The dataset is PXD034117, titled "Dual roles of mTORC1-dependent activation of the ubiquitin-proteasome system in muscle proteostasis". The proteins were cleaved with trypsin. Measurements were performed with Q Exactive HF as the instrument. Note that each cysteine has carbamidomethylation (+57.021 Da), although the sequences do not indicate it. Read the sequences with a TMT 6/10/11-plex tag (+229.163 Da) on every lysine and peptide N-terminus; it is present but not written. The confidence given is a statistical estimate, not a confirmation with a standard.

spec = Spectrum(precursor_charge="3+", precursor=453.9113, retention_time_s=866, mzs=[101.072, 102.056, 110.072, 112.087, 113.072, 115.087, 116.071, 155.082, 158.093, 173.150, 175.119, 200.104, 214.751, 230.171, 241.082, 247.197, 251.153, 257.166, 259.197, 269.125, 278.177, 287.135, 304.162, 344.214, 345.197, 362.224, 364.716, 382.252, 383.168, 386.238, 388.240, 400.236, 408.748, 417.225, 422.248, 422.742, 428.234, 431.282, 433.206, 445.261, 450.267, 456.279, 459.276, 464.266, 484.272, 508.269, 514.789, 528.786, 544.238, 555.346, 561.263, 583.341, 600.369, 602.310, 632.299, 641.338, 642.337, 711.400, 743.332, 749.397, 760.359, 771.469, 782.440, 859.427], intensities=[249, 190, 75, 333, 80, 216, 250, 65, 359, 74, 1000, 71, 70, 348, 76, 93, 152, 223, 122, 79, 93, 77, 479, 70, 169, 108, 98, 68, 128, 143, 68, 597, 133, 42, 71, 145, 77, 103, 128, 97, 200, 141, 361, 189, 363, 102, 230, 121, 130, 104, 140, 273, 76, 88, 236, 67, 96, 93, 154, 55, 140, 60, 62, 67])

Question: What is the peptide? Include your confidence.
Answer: DRVQAQEER
P(correct): 99%
Lower-ranked matches: none

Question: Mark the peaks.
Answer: imm(Q) (101.072) | imm(E) (102.056) | imm(R-NH3) (112.087) | y1-NH3 (158.093) | y1 (175.119) | int(QA) (200.104) | tag ion (230.171) | b2++ (251.153) | y2-NH3 (287.135) | y2 (304.162) | b1 (345.197) | b4++ (364.716) | b5++ (400.236) | y3 (433.206) | b6++ (464.266) | b2-NH3 (484.272) | y8++ (508.269) | b7++ (528.786) | y4-NH3 (544.238) | y4 (561.263) | b3-NH3 (583.341) | b3 (600.369) | y5 (632.299) | b4-NH3 (711.400) | y6-NH3 (743.332) | y6 (760.359) | b5-NH3 (782.440) | y7 (859.427)

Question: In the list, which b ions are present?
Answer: b1, b2, b3, b4, b5, b6 and b7.